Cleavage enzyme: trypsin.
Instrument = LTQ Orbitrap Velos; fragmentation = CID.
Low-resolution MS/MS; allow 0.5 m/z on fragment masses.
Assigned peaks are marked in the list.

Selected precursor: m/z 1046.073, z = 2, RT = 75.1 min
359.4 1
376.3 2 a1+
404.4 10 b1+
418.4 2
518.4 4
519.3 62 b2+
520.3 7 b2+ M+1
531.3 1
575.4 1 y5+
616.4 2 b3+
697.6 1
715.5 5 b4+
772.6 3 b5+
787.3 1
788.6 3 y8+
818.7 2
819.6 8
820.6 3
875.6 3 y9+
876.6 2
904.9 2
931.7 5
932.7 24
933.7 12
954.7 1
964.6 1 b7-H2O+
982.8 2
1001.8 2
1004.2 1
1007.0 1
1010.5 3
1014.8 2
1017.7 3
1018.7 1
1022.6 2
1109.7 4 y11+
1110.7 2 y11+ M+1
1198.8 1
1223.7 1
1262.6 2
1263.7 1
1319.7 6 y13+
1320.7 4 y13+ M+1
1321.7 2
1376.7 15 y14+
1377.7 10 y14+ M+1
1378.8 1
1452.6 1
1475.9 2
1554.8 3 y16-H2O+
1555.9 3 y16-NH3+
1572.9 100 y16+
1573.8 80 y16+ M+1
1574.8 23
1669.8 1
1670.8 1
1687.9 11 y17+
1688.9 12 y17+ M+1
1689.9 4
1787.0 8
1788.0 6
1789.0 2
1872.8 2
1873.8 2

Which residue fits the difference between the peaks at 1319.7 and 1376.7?
The distance between the peaks is 57.0, which fits the residue mass of glycine (G), 57.0.

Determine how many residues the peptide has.
Residues: 18.

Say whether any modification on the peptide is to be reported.
Yes, it carries an iTRAQ 8-plex tag on the N-terminus.

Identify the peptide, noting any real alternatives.
[iTRAQ8plex]-VDPVGPLSFSGGVSELAR
Match probability: 0.99

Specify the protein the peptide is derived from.
DmX-like protein 1 (Dmxl1, A0A8I5ZU67, Rattus norvegicus), residues 710 to 727.

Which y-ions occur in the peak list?
y5, y8, y9, y11, y13, y14, y16 and y17.